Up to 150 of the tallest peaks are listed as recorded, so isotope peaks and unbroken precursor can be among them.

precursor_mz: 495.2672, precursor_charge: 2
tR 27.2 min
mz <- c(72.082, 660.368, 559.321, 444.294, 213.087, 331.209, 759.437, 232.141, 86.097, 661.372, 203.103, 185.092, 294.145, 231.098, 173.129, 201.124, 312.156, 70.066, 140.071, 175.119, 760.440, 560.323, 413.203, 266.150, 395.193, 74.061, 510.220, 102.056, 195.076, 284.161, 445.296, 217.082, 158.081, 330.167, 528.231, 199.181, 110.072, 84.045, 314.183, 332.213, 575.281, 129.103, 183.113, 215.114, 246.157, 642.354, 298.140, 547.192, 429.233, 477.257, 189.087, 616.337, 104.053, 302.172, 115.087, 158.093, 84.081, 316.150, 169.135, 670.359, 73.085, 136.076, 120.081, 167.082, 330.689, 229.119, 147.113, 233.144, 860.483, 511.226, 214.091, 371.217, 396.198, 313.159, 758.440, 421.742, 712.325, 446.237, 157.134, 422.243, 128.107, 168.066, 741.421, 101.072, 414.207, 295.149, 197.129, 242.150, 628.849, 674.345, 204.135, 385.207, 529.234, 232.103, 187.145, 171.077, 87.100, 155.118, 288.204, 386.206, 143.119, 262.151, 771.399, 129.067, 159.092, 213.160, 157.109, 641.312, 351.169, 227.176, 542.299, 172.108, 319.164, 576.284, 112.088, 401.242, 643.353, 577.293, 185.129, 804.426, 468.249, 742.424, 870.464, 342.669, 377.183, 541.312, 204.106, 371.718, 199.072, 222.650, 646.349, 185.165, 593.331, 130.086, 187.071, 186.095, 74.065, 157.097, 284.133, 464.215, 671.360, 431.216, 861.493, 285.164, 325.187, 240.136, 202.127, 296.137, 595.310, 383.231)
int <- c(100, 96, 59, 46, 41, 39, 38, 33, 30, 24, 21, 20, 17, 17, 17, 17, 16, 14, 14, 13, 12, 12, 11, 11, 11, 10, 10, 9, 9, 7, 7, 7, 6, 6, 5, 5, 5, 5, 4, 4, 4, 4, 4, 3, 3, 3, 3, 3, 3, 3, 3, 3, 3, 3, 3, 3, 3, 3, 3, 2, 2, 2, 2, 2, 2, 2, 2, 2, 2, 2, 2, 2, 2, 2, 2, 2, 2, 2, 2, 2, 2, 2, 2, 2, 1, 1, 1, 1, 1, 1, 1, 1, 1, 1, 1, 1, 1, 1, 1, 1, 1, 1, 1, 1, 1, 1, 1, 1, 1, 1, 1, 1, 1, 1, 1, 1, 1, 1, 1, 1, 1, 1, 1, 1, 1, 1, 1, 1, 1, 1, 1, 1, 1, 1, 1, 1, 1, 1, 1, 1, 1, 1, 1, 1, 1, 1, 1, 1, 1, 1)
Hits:
#1 ETVTDIVGR (prob. 99%)
Monoisotopic mass: 988.5189 Da
Error: +0.9 ppm
Matched intensity: 78%
Backbone bonds with an ion: 8 of 8
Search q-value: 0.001
From protein: ABC transporter substrate-binding protein (GPY51_01635, A0A6L9JFS6)
Organism: Photorhabdus laumondii
Measured neutral mass: 988.520 Da
Order not shown by the fragments: none
Peak assignments: 72.082: immonium V; 73.085: immonium V 13C; 74.061: immonium T; 84.045: immonium E-H2O; 86.097: immonium L/I; 87.100: immonium L/I 13C; 102.056: a1; 112.088: immonium R-NH3; 129.103: int(VG-CO); 157.097: int(VG); 157.109: y1-H2O; 158.093: y1-NH3; 173.129: int(TV-CO); 175.119: y1; 183.113: int(TV-H2O); 185.165: int(IV-CO); 189.087: int(TD-CO); 199.072: int(TD-H2O); 201.124: int(TV); 202.127: int(TV) 13C; 203.103: a2; 204.106: a2 13C; 213.087: b2-H2O; 213.160: int(IV); 214.091: b2-H2O 13C; 215.114: y2-NH3; 217.082: int(TD); 222.650: y4++; 229.119: int(DI); 231.098: b2; 232.103: b2 13C; 232.141: y2; 233.144: y2 13C; 298.140: int(VTD-H2O); 302.172: a3; 312.156: b3-H2O; 313.159: b3-H2O 13C; 314.183: y3-NH3; 316.150: int(VTD); 330.167: b3; 330.689: y6++; 331.209: y3; 332.213: y3 13C; 371.217: y7-H2O++; 371.718: y7-H2O++ 13C; 385.207: int(DIVG); 413.203: b4-H2O; 414.207: b4-H2O 13C; 421.742: y8-H2O++; 422.243: y8-H2O++ 13C; 429.233: int(VTDI); 431.216: b4; 444.294: y4; 445.296: y4 13C; 528.231: b5-H2O; 529.234: b5-H2O 13C; 541.312: y5-H2O; 542.299: y5-NH3; 559.321: y5; 560.323: y5 13C; 641.312: b6-H2O; 642.354: y6-H2O; 643.353: y6-H2O 13C; 660.368: y6; 661.372: y6 13C; 741.421: y7-H2O; 742.424: y7-H2O 13C; 759.437: y7; 760.440: y7 13C; 860.483: y8; 861.493: y8 13C

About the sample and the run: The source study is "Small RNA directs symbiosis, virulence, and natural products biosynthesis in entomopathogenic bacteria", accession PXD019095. The sample was sourced from Photorhabdus laumondii. The protease here was trypsin. Acquisition instrument: Q Exactive.